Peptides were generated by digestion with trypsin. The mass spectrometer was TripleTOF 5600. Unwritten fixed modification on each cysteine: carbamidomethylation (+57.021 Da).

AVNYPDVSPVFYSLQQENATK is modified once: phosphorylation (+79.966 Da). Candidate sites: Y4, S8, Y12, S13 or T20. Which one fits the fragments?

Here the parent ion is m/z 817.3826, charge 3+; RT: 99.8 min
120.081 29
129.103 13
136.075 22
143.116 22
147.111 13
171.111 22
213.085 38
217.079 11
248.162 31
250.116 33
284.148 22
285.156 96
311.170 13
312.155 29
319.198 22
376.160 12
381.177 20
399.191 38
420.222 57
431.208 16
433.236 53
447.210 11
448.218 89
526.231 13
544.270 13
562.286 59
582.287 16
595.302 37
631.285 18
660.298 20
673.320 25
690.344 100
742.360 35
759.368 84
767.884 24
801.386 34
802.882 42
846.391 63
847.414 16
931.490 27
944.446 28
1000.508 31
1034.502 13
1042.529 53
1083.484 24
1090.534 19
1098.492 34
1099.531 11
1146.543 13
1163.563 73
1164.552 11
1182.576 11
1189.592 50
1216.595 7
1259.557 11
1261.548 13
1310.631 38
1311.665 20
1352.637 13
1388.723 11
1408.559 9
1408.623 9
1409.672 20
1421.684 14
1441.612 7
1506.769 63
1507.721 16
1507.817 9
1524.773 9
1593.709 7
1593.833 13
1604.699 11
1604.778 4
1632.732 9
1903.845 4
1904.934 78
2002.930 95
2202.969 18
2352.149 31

The evidence from y9 at 1098.492 and b12 at 1352.637 fits S13 and not Y12. Fits S13, not S8: y13^2 at 802.882, b10 at 1042.529 and b11 at 1189.592. Agreement with y4 at 433.236, y5 at 562.286 and y6 at 690.344 is found for S13 but not for T20. The site is S13, and the peptide is written AVNYPDVSPVFYS[Phospho]LQQENATK.

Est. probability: 99%
Matched peaks: y6 = 690.344; b3 = 285.156; y17 = 2002.930; b4 = 448.218; b7 = 759.368; y17-H3PO4 = 1904.934; y10-H3PO4 = 1163.563; b8 = 846.391; y13-H3PO4 = 1506.769; y5 = 562.286; a4 = 420.222; b10 = 1042.529; y4 = 433.236; b11 = 1189.592; y13^2 = 802.882; PD internal = 213.085; y11-H3PO4 = 1310.631; PDVS internal = 399.191; y9 = 1098.492; y7-NH3 = 801.386; y9-H3PO4 = 1000.508; y2 = 248.162; immonium F = 120.081; PDV internal = 312.155; y16-H2O^2 = 944.446; y8 = 931.490; y6-NH3 = 673.320; y18^2 = 1083.484; immonium Y = 136.075; a2 = 143.116; b2 = 171.111; y3 = 319.198; b6 = 660.298; y10^2 = 631.285; b19 = 2202.969; y10-H3PO4^2 = 582.287; b13-H3PO4 = 1421.684; y10 = 1261.548; y1-H2O = 129.103; y1 = 147.111; y5-H2O = 544.270; y18-H3PO4^2 = 1034.502; b12 = 1352.637; y11 = 1408.623; b14 = 1632.732